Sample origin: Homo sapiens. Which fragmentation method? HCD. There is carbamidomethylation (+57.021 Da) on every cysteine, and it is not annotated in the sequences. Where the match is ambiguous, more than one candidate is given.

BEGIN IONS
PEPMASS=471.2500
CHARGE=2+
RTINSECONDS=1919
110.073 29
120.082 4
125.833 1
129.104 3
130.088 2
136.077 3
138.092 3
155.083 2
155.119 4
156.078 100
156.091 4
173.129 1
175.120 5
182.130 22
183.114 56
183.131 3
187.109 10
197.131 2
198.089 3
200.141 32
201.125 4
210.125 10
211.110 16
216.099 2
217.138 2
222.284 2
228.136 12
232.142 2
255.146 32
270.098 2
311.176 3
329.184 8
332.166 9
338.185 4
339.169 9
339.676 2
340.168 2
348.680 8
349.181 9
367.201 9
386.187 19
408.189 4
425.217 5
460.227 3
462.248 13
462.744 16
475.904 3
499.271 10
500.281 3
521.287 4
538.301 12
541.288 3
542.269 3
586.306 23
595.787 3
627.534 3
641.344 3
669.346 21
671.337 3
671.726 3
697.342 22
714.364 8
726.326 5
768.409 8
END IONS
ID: QVQSLMVH (confidence 0.99)
Mods: none | Theoretical neutral mass: 940.4800 Da | Precursor error: +5.7 ppm | From protein: SWI/SNF-related matrix-associated actin-dependent regulator of chromatin subfamily E member 1 (SMARCE1, Q969G3) | Taxon: Homo sapiens
Fragment annotation:
156.078: y1
183.114: int(SL-H2O)
200.141: a2
255.146: y2
110.073: Imm-H
586.306: y5
697.342: y6-NH3
669.346: b6-H2O
386.187: y3
211.110: b2-NH3
462.248: p-H2O^2
228.136: b2
538.301: b5-H2O
499.271: y4
210.125: b2-H2O
332.166: int(SLM)
339.169: b3-NH3
348.680: y6-H2O^2
768.409: b7-H2O
714.364: y6
329.184: int(QSL)
425.217: b4-H2O
201.125: int(SL)
338.185: b3-H2O
311.176: int(QSL-H2O)
460.227: int(QSLM)
198.089: int(QS-H2O)
216.099: int(QS)
173.129: int(SL-CO)